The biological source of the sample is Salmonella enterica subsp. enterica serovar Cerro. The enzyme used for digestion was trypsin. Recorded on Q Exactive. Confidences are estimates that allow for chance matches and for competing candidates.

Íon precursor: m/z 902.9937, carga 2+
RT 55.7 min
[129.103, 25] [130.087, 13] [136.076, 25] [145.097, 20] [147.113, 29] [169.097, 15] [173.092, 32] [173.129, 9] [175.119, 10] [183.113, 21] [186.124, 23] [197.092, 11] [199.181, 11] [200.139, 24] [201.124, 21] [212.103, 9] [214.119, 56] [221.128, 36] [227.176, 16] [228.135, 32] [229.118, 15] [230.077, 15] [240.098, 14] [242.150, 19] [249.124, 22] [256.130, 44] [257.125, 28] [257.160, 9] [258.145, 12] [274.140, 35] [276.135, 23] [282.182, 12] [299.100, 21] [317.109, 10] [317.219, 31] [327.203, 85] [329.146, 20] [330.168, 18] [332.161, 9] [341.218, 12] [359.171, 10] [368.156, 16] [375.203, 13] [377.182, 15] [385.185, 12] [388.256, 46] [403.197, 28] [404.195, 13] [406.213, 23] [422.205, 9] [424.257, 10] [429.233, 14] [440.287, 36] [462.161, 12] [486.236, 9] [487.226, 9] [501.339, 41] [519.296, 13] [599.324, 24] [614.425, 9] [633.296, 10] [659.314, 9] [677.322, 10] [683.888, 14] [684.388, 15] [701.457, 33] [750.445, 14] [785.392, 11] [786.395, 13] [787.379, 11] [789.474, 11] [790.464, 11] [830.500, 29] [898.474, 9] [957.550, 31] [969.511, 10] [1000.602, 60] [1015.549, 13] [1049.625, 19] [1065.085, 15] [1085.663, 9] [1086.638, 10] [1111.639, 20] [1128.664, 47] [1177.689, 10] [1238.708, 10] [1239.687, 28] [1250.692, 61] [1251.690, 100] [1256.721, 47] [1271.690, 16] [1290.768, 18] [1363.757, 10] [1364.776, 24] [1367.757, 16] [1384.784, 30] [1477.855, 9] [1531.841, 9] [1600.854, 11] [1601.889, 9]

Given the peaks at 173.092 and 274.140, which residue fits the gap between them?
A difference of 101.048 is observed; it matches threonine (T), residue mass 101.048.

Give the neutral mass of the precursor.
The expression (m/z − 1.00728) × 2 evaluates to 1803.973 Da.

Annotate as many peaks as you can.
- 129.103: y1-H2O
- 130.087: y1-NH3
- 145.097: a2
- 147.113: y1
- 173.092: b2
- 242.150: int(LAG)
- 256.130: b3-H2O
- 274.140: b3
- 317.219: y3
- 330.168: int(ESI)
- 359.171: int(TFQ-H2O)
- 377.182: int(TFQ)
- 385.185: int(QQQ)
- 388.256: y4
- 403.197: b4-H2O
- 404.195: int(FQQ)
- 501.339: y5
- 614.425: y6
- 659.314: b6-H2O
- 677.322: b6
- 683.888: y13-H2O++
- 684.388: y13-NH3++
- 701.457: y7
- 787.379: b7-H2O
- 830.500: y8
- 1000.602: y10
- 1111.639: y11-NH3
- 1128.664: y11
- 1238.708: y12-H2O
- 1239.687: y12-NH3
- 1256.721: y12
- 1367.757: y13-NH3
- 1384.784: y13
- 1531.841: y14

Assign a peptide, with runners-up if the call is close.
  TATFQQQVAESILAGIK (99%)

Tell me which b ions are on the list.
b2, b3 and b6.

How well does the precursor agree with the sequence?
Calculation gives m/z 902.9938, hence an error of -0.1 ppm.